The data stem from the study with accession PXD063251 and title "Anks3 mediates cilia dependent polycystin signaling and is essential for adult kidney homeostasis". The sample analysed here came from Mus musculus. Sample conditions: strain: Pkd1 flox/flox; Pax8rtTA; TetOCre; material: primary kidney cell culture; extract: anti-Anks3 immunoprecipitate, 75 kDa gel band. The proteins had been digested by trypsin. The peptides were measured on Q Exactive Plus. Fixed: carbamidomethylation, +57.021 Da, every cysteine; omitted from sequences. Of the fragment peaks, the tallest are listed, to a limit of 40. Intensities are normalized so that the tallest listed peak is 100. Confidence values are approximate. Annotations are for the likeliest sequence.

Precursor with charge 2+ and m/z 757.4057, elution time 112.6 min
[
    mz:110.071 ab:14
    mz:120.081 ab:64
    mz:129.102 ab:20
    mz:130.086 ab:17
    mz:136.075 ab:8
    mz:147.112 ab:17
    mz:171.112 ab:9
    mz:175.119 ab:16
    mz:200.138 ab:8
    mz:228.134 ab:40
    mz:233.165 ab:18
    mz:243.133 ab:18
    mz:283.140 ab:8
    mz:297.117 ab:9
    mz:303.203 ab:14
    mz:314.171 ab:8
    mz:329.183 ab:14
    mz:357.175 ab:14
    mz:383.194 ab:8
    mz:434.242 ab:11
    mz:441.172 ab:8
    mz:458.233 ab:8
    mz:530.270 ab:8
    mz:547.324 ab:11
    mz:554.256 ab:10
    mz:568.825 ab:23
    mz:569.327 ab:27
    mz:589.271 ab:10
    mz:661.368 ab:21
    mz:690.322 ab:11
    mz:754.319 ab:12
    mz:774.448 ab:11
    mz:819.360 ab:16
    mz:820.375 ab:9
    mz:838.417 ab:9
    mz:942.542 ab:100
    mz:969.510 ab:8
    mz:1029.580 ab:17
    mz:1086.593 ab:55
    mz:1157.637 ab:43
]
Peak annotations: {"147.112": "y1 +K", "303.203": "y3 +GV", "434.242": "y4 +M", "547.324": "y5 +L", "661.368": "y6 +N", "774.448": "y7 +I", "942.542": "y9 +PA", "1029.580": "y10 +S", "1086.593": "y11 +G", "1157.637": "y12 +A", "228.134": "b3 +GGL", "357.175": "b4 +E", "129.102": "y1-H2O", "130.086": "y1-NH3", "554.256": "b7-H2O", "200.138": "a3", "329.183": "a4", "171.112": "internal GL", "243.133": "internal LE", "314.171": "internal LEA"}
Likeliest peptide: GGLEAGSPAINLMGVK - 99%
Backbone bonds with an ion: 11 of 15 | Protein: Protein mono-ADP-ribosyltransferase PARP9 (Parp9, Q8CAS9) | Organism: Mus musculus | Precursor neutral mass: 1512.797 Da | Residues the ladder does not order: G1-L3, P8-A9, G14-V15